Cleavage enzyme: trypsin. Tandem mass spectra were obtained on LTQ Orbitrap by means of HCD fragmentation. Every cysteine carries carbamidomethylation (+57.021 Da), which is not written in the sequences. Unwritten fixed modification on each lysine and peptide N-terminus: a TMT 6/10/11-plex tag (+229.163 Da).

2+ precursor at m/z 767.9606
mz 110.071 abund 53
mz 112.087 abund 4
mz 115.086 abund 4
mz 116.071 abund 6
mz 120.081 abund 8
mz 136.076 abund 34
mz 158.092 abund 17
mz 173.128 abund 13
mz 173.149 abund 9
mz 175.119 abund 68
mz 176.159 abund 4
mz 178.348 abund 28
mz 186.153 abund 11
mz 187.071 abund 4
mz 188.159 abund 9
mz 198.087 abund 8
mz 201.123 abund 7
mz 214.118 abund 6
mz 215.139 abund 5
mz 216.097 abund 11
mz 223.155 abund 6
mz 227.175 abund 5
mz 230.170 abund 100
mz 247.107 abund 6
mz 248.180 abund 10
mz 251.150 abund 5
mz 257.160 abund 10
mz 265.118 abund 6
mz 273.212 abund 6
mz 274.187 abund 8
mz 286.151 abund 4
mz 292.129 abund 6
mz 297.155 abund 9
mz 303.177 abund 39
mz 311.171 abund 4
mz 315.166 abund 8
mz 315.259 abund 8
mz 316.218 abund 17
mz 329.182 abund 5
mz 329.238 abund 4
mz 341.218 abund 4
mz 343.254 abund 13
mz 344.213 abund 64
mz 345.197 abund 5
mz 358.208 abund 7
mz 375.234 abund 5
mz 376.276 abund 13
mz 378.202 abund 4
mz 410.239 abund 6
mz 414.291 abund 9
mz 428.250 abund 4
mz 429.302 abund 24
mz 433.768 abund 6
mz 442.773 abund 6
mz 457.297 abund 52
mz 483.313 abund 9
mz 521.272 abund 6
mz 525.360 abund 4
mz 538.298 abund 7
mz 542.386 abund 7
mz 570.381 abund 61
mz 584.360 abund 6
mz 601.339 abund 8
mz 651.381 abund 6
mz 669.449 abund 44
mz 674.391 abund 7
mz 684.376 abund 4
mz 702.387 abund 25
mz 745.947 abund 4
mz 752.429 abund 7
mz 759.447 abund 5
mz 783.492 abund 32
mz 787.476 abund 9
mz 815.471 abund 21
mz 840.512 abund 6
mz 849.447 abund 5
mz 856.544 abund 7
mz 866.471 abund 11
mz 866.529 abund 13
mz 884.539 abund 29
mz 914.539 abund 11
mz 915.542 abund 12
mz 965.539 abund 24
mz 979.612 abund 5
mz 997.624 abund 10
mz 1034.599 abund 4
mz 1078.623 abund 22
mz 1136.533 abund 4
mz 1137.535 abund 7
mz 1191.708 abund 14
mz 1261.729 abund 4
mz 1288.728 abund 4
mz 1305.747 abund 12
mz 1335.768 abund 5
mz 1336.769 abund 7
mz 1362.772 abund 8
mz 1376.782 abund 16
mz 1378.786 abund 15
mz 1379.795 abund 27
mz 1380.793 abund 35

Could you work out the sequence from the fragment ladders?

The precursor at m/z 767.9606 with charge 2+ has a neutral mass of 1533.907 Da.

y ions, from the C-terminus, starting at water plus a proton (19.018):
y1 175.119: +156.101 = R
y2 274.187: +99.068 = V
y3 375.234: +101.047 = T
y4 538.298: +163.064 = Y
y5 651.381: +113.083 = L/I
y6 752.429: +101.048 = T
y7 866.471: +114.042 = N
y8 965.539: +99.068 = V
y9 1078.623: +113.084 = L/I
y10 1191.708: +113.085 = L/I
From the last y ion to the intact peptide (MH+): 343.21 = N with the terminal +229.16

The b series is read from the N-terminus and starts from a proton (1.007):
b1 344.213: +343.206 = N with the terminal +229.16
b2 457.297: +113.084 = L/I
b3 570.381: +113.084 = L/I
b4 669.449: +99.068 = V
b5 783.492: +114.043 = N
b6 884.539: +101.047 = T
b7 997.624: +113.085 = L/I
b9 1261.729: +264.105 = a gap (could be T + Y, in either order)
Last b ion to whole peptide (MH+, less water): 255.17 = a gap (could be R + V, in either order)

matched_peptide = NLLVNTLYTVR; calculated_mass = 1533.908 Da. Telling L from I takes more than these masses.

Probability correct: 0.99
Identified fragments: Imm-R-NH3 at 112.087 | Imm-Y at 136.076 | y1-NH3 at 158.092 | int TV-CO at 173.128 | y1 at 175.119 | int NT-H2O at 198.087 | int TV at 201.123 | int VN at 214.118 | int TL at 215.139 | int NT at 216.097 | int LL at 227.175 | tag ion at 230.170 | int YT-H2O at 247.107 | y2-NH3 at 257.160 | int YT at 265.118 | y2 at 274.187 | int VNT-H2O at 297.155 | int NTL-H2O at 311.171 | int VNT at 315.166 | a1 at 316.218 | int NTL at 329.182 | b1 at 344.213 | y3-NH3 at 358.208 | y3 at 375.234 | int TLY at 378.202 | int LVNT at 428.250 | a2 at 429.302 | b2 at 457.297 | y4-NH3 at 521.272 | y4 at 538.298 | a3 at 542.386 | b3 at 570.381 | y5 at 651.381 | b4 at 669.449 | y6 at 752.429 | prec-NH3^2 at 759.447 | b5 at 783.492 | y7-NH3 at 849.447 | a6 at 856.544 | y7 at 866.471 | b6-H2O at 866.529 | b6 at 884.539 | y8 at 965.539 | b7-H2O at 979.612 | b7 at 997.624 | y9 at 1078.623 | y10 at 1191.708 | b9 at 1261.729